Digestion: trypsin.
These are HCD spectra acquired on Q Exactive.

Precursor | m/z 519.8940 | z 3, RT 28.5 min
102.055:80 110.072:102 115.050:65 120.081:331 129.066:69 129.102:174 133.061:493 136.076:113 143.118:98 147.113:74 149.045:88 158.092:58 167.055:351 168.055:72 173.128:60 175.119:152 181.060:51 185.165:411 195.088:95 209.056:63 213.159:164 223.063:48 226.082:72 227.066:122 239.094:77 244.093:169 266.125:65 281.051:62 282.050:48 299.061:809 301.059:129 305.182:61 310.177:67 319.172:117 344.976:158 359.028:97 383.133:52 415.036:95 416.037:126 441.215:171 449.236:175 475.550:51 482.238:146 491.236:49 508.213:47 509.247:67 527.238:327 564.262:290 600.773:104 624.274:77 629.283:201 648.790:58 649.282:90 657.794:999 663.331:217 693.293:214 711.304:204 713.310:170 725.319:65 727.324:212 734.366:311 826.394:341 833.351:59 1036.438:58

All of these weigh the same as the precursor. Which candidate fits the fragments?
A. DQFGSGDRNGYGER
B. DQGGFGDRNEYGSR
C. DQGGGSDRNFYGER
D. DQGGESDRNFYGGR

Result: B, DQGGFGDRNEYGSR.

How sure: almost certain, 99%
What each peak is:
102.055: immonium E
120.081: immonium F
136.076: immonium Y
158.092: y1-NH3
175.119: y1
226.082: b2-H2O
227.066: b2-NH3
244.093: b2
319.172: y3
441.215: y7(2+)
482.238: y4
527.238: y9(2+)
600.773: y10(2+)
629.283: y11(2+)
648.790: y12-H2O(2+)
649.282: y12-NH3(2+)
657.794: y12(2+)
713.310: y13-NH3(2+)
725.319: y6
833.351: b8
1036.438: y9-NH3